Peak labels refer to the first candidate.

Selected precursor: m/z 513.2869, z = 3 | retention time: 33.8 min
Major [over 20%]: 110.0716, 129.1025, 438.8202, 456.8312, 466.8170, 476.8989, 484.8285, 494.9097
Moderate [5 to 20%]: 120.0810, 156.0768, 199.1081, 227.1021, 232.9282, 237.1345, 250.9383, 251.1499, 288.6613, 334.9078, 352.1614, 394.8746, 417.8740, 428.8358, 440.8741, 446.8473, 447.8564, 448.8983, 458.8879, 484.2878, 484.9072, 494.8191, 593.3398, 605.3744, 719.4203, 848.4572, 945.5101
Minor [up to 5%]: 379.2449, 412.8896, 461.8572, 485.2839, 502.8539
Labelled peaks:
- imm. H, 110.07
- y6, 719.42
- b5-NH3++, 288.66
- imm. F, 120.08
- b5, 593.34
- y5, 605.37
- y7, 848.46
- y8, 945.51
- b3, 379.24
Ranking:
  KLHVDPENFRLLG (prob. 90%)
Molecular formula: C70H112N20O19; Calculated monoisotopic mass: 1536.8413 Da; Mass error: -1.6 ppm; Intensity explained: 18%; Neutral mass: 1536.839 Da; Stretches of unproven order: K1-H3, V4-D5, F9-G13

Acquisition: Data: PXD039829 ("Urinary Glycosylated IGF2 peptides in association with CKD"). The analysed material came from Homo sapiens. Conditions of this sample: material: urine; method: CE-MS/MS, Orbitrap Velos, positive mode, HCD. There was no protease digestion in this experiment.